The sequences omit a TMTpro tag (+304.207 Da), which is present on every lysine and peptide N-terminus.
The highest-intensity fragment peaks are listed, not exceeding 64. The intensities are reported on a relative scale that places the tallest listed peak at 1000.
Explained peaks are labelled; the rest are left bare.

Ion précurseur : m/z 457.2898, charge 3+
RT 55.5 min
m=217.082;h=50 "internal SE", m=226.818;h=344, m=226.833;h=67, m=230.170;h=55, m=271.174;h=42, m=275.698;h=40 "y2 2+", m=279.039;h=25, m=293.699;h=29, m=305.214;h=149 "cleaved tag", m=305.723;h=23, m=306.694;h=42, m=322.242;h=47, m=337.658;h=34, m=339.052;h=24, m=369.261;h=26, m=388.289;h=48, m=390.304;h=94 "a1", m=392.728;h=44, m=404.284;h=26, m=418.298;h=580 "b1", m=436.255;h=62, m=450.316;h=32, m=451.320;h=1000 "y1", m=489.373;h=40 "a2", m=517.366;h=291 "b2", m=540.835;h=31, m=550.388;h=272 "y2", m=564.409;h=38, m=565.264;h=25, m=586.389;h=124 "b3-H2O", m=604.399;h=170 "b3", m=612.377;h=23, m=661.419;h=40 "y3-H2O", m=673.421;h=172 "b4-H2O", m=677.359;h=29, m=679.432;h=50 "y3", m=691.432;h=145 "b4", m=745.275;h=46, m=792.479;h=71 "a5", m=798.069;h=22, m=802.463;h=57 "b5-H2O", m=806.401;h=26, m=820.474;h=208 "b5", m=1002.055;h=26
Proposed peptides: {"LVSSEVK": 0.99}
PTMs: only the fixed ones | Chemical formula: C49[13C]14H110N10[15N]4O18 | Monoisotopic mass: 1368.8474 Da | Mass error: +0.2 ppm | Intensity explained: 74% | Backbone bonds with an ion: 6 of 6 | Observed mass: 1368.848 Da | Order not shown by the fragments: none

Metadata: Protein digestion was performed with trypsin. The peptides were measured on Orbitrap Fusion Lumos.